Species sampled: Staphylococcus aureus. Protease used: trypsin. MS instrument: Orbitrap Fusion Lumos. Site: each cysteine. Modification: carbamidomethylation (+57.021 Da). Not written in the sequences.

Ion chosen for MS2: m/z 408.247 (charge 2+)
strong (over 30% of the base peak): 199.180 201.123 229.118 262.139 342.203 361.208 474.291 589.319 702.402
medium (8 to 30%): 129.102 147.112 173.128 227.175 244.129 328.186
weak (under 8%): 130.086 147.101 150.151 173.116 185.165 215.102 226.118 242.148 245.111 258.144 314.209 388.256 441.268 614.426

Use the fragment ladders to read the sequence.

The precursor appears at m/z 408.247 with charge 2+; its neutral mass is 814.479 Da.

y series, C-terminal residue first, counted from water plus a proton (19.018):
y1 147.112: +128.094 = K
y2 262.139: +115.027 = D
y3 361.208: +99.069 = V
y4 474.291: +113.083 = L/I
y5 589.319: +115.028 = D
y6 702.402: +113.083 = L/I
From the end of the y ladder to the whole peptide (MH+): 113.08 = L/I

b ladder (N-terminus first), start = proton (1.007):
b2 227.175: +226.168 = perhaps L/I + L/I
b3 342.203: +115.028 = D

Calculated mass 814.480 Da; matched peptide LLDIVDK. Note that the steps do not separate L from I.

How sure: very high
Marked peaks: 147.112 (y1 +K), 262.139 (y2 +D), 361.208 (y3 +V), 474.291 (y4 +I), 589.319 (y5 +D), 702.402 (y6 +L), 227.175 (b2 +LL), 342.203 (b3 +D), 129.102 (y1-H2O), 130.086 (y1-NH3), 244.129 (y2-H2O), 245.111 (y2-NH3), 199.180 (a2), 314.209 (a3), 201.123 (internal LD-CO), 215.102 (internal VD), 229.118 (internal LD), 328.186 (internal DIV), 441.268 (internal LDIV)